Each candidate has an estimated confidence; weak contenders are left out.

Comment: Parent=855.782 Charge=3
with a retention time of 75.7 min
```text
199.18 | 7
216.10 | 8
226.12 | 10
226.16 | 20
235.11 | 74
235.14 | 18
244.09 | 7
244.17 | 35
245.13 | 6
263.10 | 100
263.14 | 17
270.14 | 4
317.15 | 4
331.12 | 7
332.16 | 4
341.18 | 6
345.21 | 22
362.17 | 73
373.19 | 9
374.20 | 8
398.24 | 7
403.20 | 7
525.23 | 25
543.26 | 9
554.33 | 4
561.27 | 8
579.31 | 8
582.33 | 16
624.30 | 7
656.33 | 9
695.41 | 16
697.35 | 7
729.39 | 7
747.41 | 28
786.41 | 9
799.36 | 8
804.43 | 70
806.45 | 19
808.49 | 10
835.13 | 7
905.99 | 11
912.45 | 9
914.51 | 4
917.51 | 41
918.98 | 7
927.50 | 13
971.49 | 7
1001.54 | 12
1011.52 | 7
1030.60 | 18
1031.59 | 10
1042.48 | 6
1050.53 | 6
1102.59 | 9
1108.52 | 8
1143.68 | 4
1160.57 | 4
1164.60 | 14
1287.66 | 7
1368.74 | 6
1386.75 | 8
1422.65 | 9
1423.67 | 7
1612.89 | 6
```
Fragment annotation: 263.10 (b2); 235.11 (a2); 362.17 (b3); 804.43 (y8); 917.51 (y9); 244.17 (y2); 747.41 (y7); 525.23 (b4); 345.21 (y3); 226.16 (y2-H2O); 806.45 (y15^2); 1030.60 (y10); 235.14 (internal-VY-CO); 263.14 (internal-VY); 695.41 (internal-PKDQLL); 582.33 (internal-PKDQL); 226.12 (internal-GPA); 786.41 (y8-H2O); 1422.65 (b12); 1102.59 (y20^2); 374.20 (y7^2); 1386.75 (y13); 216.10 (internal-SQ); 579.31 (y5); 403.20 (internal-PAYA); 624.30 (b5); 331.12 (internal-SQD); 398.24 (y4-H2O); 244.09 (internal-QD); 918.98 (y17-H2O^2); 729.39 (y7-H2O); 1368.74 (y13-H2O); 341.18 (internal-DPK); 332.16 (internal-PAY); 270.14 (internal-ATP); 1143.68 (y11)
Best hit: DFVYVSQDPKDQLLLGPAYATPK (near certain)
Modified residues: none | Chemical formula: C119H181N27O36 | Share of listed intensity explained: 77% | Cleavages seen: 14 of 22 | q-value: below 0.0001 | Order taken from the database: D1-F2, S6-D8, P9-K10, D11-Q12, P17-A18, Y19-A20, P22-K23

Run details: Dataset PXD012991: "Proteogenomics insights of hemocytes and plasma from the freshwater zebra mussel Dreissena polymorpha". Derived from Dreissena polymorpha. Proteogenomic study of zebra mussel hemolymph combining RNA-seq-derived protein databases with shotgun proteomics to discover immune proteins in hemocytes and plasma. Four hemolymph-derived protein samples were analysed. The protease used was trypsin. The mass spectrometer was Q Exactive.